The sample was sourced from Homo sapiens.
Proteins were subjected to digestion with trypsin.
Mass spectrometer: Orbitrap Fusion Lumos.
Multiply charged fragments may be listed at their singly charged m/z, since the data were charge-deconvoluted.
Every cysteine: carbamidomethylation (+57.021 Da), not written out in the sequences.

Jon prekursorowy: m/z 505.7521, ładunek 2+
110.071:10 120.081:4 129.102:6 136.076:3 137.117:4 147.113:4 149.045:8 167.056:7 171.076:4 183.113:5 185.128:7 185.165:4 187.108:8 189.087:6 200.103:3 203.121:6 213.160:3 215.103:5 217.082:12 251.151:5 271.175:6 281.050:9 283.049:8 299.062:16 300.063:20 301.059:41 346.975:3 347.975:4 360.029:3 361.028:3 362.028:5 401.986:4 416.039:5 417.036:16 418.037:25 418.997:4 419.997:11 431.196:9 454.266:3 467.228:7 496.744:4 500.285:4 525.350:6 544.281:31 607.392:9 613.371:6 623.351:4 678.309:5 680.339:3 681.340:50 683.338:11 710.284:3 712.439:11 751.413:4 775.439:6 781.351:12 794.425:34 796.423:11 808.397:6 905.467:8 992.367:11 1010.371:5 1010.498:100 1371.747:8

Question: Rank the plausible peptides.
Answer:
#1 SELHLMDR(+10) [0.99]

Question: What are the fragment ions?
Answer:
  110.071 Imm-H
  185.128 y(1)+
  189.087 a(2)+
  217.082 b(2)+
  431.196 y(3)+
  467.228 b(4)+
  496.744 p-H2O++
  544.281 y(4)+
  681.340 y(5)+
  794.425 y(6)+
  1010.498 p+

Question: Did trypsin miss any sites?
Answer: No missed sites.

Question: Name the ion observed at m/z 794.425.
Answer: For m/z 794.425, the assignment is y(6)+: the last 6 residues (LHLMDR), charge 1+.